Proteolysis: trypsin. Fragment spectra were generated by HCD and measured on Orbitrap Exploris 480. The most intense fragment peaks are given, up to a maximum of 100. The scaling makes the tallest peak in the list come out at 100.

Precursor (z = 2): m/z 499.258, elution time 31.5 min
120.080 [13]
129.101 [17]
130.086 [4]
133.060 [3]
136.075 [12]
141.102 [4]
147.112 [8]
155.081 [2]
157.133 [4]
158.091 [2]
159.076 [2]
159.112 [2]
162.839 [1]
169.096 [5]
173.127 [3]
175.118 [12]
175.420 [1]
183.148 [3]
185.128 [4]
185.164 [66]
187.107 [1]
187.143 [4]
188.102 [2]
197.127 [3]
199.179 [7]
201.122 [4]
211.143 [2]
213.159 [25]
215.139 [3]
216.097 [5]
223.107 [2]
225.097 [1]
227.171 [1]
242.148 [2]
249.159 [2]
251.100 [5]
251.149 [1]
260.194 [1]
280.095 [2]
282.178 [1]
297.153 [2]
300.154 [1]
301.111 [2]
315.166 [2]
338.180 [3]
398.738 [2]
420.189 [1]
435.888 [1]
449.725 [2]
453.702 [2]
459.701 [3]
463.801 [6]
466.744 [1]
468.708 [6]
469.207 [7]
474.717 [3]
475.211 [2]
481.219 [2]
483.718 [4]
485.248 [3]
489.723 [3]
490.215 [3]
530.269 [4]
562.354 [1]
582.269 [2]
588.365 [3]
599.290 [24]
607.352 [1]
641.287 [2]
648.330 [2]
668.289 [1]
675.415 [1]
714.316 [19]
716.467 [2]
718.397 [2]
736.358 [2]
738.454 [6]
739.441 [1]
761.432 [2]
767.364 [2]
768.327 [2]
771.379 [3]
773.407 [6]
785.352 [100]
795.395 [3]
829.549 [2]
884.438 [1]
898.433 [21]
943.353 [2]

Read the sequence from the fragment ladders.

The precursor ion (m/z 499.258, charge 2+) has a neutral mass of 996.501 Da.

Stepping through the y ions from the C-terminus, beginning from water plus a proton (19.018):
y1 175.118: +156.100 = R
y2 338.180: +163.062 = Y
y3 485.248: +147.068 = F
y4 599.290: +114.042 = N
y5 714.316: +115.026 = D
y6 785.352: +71.036 = A
y7 898.433: +113.081 = L/I
Gap between the last y ion and the whole peptide (MH+): 99.08 = V

The sequence assigned to this spectrum is VLADNFYR, and its computed mass is 996.503 Da. The steps do not tell L from I, so the letters chosen there are not shown by the ladders.

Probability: 0.99
Ions assigned:
y6: 785.352
a2: 185.164
b2: 213.159
y4: 599.290
y7: 898.433
y5: 714.316
imm. F: 120.080
imm. Y: 136.075
y1: 175.118
LA-CO internal: 157.133
LA internal: 185.128
y3: 485.248
y2: 338.180
y4-NH3: 582.269
ADN internal: 301.111
y6-NH3: 768.327
y1-NH3: 158.091
y7^2+: 449.725
LAD internal: 300.154